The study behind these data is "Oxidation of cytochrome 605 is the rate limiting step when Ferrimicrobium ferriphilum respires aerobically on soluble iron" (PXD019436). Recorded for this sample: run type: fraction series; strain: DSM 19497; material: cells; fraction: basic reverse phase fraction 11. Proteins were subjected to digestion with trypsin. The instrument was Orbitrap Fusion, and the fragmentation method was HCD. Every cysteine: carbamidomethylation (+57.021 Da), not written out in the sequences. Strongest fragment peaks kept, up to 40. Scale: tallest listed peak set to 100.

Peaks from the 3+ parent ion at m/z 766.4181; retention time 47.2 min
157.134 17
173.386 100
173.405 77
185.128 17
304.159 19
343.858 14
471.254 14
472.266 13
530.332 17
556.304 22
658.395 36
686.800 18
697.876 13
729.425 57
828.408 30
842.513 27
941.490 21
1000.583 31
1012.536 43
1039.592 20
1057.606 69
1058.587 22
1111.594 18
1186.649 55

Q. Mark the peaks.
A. {"304.159": "y2 +ER", "530.332": "y4 +LI", "658.395": "y5 +Q", "729.425": "y6 +A", "842.513": "y7 +L", "1000.583": "y9 +GT", "1057.606": "y10 +G", "1186.649": "y11 +E", "185.128": "b2 +AL", "828.408": "b9", "941.490": "b10 +L", "1012.536": "b11 +A", "1111.594": "b12 +V", "1039.592": "y10-H2O", "157.134": "a2"}

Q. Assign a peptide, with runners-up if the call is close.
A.
#1 ALAGADSIELAVEGGTLAQLIER, 0.99

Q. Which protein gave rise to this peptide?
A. ThiS family protein (FEAC_16930, A0A0D8FTK4), residues 11 to 33.